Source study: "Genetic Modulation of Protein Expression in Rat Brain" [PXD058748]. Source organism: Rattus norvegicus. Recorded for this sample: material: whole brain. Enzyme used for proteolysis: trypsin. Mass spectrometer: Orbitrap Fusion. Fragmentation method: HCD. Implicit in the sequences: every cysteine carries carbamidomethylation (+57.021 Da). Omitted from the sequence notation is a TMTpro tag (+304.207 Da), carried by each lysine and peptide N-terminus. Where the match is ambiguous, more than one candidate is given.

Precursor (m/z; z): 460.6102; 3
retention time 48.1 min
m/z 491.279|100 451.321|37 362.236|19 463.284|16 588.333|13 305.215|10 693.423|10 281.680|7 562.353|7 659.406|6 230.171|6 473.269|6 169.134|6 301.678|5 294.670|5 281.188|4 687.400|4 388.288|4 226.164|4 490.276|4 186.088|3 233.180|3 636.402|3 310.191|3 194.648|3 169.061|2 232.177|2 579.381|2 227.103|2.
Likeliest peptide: GEPVGGQK
P(correct): 99%
Other possibilities: none close
Mods: only the fixed ones
Elemental formula: C48[13C]14H104N12[15N]4O18
Error: +1.6 ppm
Explained intensity: 85%
Bond coverage: 7 of 7
Residues whose order the peaks leave open: none
Peak annotations:
451.32	y1
226.16	y1²⁺
579.38	y2
636.40	y3
693.42	y4
362.24	b1
491.28	b2
588.33	b3
687.40	b4
562.35	y2-NH3
281.68	y2-NH3²⁺
310.19	y3-NH3²⁺
473.27	b2-H2O
463.28	a2
659.41	a4
186.09	int(GQ)
227.10	int(EP)
305.22	intact tag